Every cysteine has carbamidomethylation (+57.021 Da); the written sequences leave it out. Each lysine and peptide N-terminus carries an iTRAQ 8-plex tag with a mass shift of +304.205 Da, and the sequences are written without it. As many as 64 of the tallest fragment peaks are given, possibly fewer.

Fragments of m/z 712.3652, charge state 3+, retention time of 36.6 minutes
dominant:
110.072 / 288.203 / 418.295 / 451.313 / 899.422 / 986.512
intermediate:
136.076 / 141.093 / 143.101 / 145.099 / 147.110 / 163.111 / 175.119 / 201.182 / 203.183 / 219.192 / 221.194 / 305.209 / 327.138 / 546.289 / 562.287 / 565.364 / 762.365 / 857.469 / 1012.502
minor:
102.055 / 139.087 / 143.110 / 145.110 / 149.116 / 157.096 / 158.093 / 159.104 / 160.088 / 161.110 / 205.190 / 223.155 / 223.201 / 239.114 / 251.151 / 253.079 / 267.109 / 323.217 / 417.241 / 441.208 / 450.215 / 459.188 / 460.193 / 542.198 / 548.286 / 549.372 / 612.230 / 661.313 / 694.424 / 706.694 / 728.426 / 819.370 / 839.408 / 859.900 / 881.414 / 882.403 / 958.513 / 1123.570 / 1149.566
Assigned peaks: 110.072 H immonium | 899.422 y(7) | 288.203 y(2) | 986.512 b(5) | 418.295 b(1) | 175.119 y(1) | 762.365 y(6) | 562.287 b(6)++ | 136.076 Y immonium | 546.289 y(4) | 857.469 b(4) | 565.364 b(2) | 1012.502 y(8) | 450.215 y(7)++ | 728.426 b(3) | 1123.570 b(6) | 102.055 E immonium | 661.313 y(5) | 441.208 y(7)-H2O++ | 251.151 int HI | 223.155 int HI-CO | 267.109 int EH | 417.241 y(3) | 239.114 int HT | 881.414 y(7)-H2O | 1149.566 y(9) | 882.403 y(7)-NH3 | 958.513 a(5) | 706.694 p-NH3+++ | 158.093 y(1)-NH3
Candidate peptides:
* IFYEEHIHTDEEIR [0.99]
Calculated mass: 2134.0638 Da; Explained intensity: 61%; Bond coverage: 13 of 13

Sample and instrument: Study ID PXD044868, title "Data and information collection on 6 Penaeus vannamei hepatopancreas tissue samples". This one is from Penaeus vannamei. Proteins were subjected to digestion with trypsin. The spectra were recorded on Q Exactive HF.